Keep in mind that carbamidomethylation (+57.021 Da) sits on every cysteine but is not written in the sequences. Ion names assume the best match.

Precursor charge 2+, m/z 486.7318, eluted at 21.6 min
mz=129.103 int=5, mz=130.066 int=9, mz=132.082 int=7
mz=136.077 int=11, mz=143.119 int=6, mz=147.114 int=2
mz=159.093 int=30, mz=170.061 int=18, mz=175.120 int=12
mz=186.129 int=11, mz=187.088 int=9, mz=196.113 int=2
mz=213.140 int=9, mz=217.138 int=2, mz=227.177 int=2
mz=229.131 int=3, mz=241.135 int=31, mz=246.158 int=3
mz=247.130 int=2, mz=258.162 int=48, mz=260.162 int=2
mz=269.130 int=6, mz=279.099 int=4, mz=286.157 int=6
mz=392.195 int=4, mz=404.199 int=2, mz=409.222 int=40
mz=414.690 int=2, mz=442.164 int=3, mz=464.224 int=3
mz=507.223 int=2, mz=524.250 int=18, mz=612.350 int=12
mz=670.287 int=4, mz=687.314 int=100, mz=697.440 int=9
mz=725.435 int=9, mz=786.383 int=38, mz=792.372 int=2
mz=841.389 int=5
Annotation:
687.31 y5
258.16 a2
409.22 y3
786.38 y6
159.09 immonium W
524.25 y4
175.12 y1
136.08 immonium Y
286.16 b2
392.20 y3-17
670.29 y5-17
279.10 int(YD)
229.13 y2-17
246.16 y2
442.16 int(YDY)
507.22 y4-17
Assignment: WVYDYAR 99%
Mods: none
Theoretical neutral mass: 971.4501 Da
Mass error: -1.1 ppm
Share of listed intensity explained: 66%
Cleavages seen: 6 of 6
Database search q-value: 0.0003
From protein: SPFH domain / Band 7 family protein (KsCSTR_06150, Q1PZW6)
Location: 146-152
Organism: Kuenenia stuttgartiensis
Residues the ladder does not order: none

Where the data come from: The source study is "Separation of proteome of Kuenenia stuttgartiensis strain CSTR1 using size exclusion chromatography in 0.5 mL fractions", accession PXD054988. Derived from Candidatus Kuenenia stuttgartensis. Recorded for this sample: run type: fraction series; strain: CSTR1; material: cell extract; extract: size exclusion fraction F3 (0.5 mL); fraction: F3. Peptides were produced with trypsin as the protease. Mass spectrometer: Orbitrap Fusion. Fragmentation method: HCD.